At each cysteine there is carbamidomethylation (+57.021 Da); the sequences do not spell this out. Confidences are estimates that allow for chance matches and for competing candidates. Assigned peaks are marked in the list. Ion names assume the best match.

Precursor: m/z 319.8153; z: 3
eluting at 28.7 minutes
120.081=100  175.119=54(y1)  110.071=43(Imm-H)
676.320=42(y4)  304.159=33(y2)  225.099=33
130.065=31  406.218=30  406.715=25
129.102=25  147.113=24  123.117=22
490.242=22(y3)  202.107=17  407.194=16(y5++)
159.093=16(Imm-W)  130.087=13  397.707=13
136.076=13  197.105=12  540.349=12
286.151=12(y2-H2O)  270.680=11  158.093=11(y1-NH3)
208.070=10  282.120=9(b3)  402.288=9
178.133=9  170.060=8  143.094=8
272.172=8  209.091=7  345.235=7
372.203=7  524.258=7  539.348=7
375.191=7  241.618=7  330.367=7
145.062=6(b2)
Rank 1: GSHWWER
Match confidence: 0.99
Share of listed intensity explained: 35%; Cleavages seen: 5 of 6; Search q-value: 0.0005; Protein match: Very-long-chain (3R)-3-hydroxyacyl-CoA dehydratase 3 (Hacd3, Q8K2C9); Taxon: Mus musculus

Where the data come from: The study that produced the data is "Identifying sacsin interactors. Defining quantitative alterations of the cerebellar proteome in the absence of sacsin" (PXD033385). The study covers Homo sapiens and Mus musculus. Sample details: strain: C57BL/6; material: cerebellum; genotype: wild type; extract: whole tissue lysate (8 M urea); method: Orbitrap Exploris 480. Proteins were digested with trypsin. Method used for fragmentation: HCD.